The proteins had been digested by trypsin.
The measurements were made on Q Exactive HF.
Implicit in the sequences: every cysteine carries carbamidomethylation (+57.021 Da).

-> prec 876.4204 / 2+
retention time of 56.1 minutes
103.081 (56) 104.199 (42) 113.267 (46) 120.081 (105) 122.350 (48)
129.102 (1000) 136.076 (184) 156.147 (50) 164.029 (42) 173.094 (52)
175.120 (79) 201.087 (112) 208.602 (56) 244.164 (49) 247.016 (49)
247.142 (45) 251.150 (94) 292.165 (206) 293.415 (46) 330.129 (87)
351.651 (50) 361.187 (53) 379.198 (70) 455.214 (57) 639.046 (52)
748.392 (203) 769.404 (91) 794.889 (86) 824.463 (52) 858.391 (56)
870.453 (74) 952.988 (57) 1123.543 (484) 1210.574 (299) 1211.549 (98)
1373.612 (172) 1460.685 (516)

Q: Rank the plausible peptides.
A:
  YKSYSPYDMLESIR | high

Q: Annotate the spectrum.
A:
136.08 imm(Y)
175.12 y1
292.17 b2
361.19 b3-H2O
379.20 b3
748.39 y6
794.89 y13²⁺
1123.54 y9
1210.57 y10
1460.69 y12

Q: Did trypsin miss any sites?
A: It contains 1, located after K2.

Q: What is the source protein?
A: Annexin A2 (ANXA2, P07355), residues 232 to 245; number of other genes with the same peptide: 1.